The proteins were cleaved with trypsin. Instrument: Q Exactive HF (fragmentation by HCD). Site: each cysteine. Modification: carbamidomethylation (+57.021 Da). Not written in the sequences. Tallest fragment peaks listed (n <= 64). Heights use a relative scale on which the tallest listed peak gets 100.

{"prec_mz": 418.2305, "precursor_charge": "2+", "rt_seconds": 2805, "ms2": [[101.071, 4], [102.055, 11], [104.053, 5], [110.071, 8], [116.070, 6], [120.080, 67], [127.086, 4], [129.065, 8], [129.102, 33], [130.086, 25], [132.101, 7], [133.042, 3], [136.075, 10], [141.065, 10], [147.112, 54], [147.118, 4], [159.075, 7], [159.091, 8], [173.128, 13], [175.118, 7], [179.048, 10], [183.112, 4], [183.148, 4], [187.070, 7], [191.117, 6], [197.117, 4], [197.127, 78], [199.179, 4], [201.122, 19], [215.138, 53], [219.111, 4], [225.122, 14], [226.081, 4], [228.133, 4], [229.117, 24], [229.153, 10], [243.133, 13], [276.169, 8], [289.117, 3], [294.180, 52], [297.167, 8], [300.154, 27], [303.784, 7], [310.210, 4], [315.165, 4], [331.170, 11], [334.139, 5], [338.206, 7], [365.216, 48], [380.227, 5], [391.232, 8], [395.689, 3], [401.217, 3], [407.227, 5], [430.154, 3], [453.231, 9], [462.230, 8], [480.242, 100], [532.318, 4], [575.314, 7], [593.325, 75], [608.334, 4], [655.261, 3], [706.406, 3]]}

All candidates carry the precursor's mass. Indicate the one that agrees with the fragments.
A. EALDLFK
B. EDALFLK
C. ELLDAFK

The answer is C, ELLDAFK. The b and y ion matches total 3 for A, 2 for B and 8 for C.

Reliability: confident, 99%
Peak annotations: y4 (480.242); y5 (593.325); imm(F) (120.080); y1 (147.112); a2 (215.138); y2 (294.180); y3 (365.216); y1-H2O (129.102); int(LDA) (300.154); y1-NH3 (130.086); int(LD) (229.117); int(LD-CO) (201.122); b2-H2O (225.122); b2 (243.133); a1 (102.055); b4-H2O (453.231); y5^2 (297.167); y2-H2O (276.169); y4-H2O (462.230); int(DA) (187.070); b3-H2O (338.206); int(DA-CO) (159.075); y5-H2O (575.314); int(AF-CO) (191.117); int(DAF) (334.139); int(AF) (219.111); y6 (706.406)